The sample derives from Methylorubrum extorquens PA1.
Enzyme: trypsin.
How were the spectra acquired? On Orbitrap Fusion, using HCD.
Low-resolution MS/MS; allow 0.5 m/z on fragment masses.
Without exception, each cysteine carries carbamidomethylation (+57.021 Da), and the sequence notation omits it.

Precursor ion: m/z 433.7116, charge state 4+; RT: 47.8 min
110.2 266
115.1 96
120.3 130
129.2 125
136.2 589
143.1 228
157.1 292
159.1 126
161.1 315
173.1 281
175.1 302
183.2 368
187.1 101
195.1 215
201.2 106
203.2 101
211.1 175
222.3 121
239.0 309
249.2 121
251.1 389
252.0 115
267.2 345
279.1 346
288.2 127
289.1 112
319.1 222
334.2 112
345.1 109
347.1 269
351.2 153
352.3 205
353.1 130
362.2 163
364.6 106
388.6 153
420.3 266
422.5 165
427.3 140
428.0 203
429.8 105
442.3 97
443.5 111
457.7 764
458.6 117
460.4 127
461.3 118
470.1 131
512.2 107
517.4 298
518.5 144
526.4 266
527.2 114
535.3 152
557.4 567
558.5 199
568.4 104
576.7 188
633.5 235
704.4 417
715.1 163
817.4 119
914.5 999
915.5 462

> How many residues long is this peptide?
14 residues long.

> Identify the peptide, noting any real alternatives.
TSDYLTHPIFHMNR (very high)

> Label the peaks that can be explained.
110.2: immonium H
120.3: immonium F
136.2: immonium Y
161.1: a2+
175.1: y1+
279.1: y4++
420.3: y3+
457.7: y7++
526.4: y8++
557.4: y4+
558.5: y4+ isotope
633.5: y10++
704.4: y5+
715.1: y11++
817.4: y6+
914.5: y7+
915.5: y7+ isotope

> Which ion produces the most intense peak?
m/z 914.5, ion y7+, the last 7 residues (PIFHMNR), charge 1+.